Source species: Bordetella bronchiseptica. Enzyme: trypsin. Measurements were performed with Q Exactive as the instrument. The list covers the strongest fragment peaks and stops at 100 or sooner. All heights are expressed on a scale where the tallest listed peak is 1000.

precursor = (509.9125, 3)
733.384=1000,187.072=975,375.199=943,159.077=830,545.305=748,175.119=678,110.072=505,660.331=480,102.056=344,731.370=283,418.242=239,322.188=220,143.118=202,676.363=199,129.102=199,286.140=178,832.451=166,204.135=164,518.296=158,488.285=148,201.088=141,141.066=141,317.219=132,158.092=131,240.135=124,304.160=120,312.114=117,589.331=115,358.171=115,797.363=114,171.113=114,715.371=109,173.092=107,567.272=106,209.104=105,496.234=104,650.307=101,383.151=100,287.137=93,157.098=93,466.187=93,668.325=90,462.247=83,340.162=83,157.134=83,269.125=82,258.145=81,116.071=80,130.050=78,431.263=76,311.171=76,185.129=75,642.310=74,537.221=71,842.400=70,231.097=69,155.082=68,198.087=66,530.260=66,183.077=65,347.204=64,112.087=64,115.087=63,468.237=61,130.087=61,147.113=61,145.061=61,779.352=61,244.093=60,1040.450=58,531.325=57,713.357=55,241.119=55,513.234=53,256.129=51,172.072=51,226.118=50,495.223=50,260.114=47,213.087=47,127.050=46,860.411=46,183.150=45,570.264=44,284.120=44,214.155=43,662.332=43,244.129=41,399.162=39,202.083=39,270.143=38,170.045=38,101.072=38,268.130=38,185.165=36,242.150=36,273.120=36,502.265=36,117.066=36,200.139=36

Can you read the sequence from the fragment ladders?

Precursor at m/z 509.9125 and 3+, hence neutral mass 1526.716 Da.

y ladder as read from the C-terminus, with water plus a proton (19.018) as the base:
y1 175.119: +156.101 = R
y2 304.160: +129.041 = E
y3 375.199: +71.039 = A
y4 488.285: +113.086 = L/I
y5 545.305: +57.020 = G
y6 660.331: +115.026 = D
y7 731.370: +71.039 = A
y8 860.411: +129.041 = E
Delta (MH+ - last y): 667.31 = an unread stretch

From a start of one proton (1.007), the b ions read from the N-terminal end:
b2 185.129: +184.122 = a gap consistent with A + L/I
b3 322.188: +137.059 = H
b? 496.234: +174.046 = maybe S + S
b? 567.272: +71.038 = A
b? 668.325: +101.053 = T
b? 797.363: +129.038 = E
b? 1040.450: +243.087 = a gap consistent with D + Q, or E + N, or G + W

Sequence with mass gaps: <gap 184.122>H<gap 174.046>ATEADGLAER. I and L are not distinguished.

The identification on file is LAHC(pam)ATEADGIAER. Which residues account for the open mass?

- LA: calculated 184.121, observed 184.122
- C(pam): calculated 174.046, observed 174.046
Its calculated mass is 1526.715 Da, and the precursor gives 1526.716.

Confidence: good, 90%
Ion assignments: y3 = 375.199, y5 = 545.305, y1 = 175.119, H immonium = 110.072, y6 = 660.331, E immonium = 102.056, y7 = 731.370, b3 = 322.188, DGI internal = 286.140, y4 = 488.285, y1-NH3 = 158.092, y2 = 304.160, y3-NH3 = 358.171, b7 = 797.363, b5 = 567.272, b4 = 496.234, b6-H2O = 650.307, AHC(pam) internal = 383.151, y2-NH3 = 287.137, b6 = 668.325, a2 = 157.134, b2 = 185.129, y8-H2O = 842.400, R-NH3 immonium = 112.087, a4 = 468.237, b7-H2O = 779.352, ADG internal = 244.093, b10 = 1040.450, y7-H2O = 713.357, y8 = 860.411, GIA internal = 242.150